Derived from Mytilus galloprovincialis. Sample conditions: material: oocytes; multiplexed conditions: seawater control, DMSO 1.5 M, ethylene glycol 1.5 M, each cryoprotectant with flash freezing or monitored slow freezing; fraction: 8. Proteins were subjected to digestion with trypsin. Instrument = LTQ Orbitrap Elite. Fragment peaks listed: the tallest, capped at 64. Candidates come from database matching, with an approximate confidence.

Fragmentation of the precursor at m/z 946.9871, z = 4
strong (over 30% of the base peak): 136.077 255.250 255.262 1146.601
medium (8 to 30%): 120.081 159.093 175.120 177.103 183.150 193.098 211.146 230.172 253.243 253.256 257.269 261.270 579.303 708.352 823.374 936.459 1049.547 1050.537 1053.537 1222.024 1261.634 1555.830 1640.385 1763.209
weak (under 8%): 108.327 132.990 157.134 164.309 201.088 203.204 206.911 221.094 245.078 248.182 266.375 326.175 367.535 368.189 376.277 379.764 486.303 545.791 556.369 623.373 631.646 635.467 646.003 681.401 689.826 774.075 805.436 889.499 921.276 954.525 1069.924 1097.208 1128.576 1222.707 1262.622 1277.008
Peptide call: GFPK(+229.16)TESK(+229.16)EMYGYEAALYDPLLDEFWAR (0.90)
Intensity explained: 56% | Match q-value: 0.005 | Protein: Uncharacterized protein (MGAL_10B055462, A0A8B6GZE3) | Species: Mytilus galloprovincialis | Observed mass: 3783.919 Da | Order taken from the database: G1-E6, S7-E14, A15-Y18, F25-A27
What each peak is: 175.120 is y1, 579.303 is y4, 708.352 is y5, 823.374 is y6, 936.459 is y7, 1049.547 is y8, 1146.601 is y9, 1261.634 is y10, 889.499 is b6, 1053.537 is b14++, 1262.622 is b18++, 1128.576 is y9-H2O, 177.103 is a2, 183.150 is int. PL-CO, 193.098 is int. YG-CO, 201.088 is int. EA, 211.146 is int. PL, 221.094 is int. YG, 245.078 is int. DE, 326.175 is int. DPL, 556.369 is int. PK(+229.16)T, 120.081 is Imm-F, 136.077 is Imm-Y, 159.093 is Imm-W, 230.172 is whole tag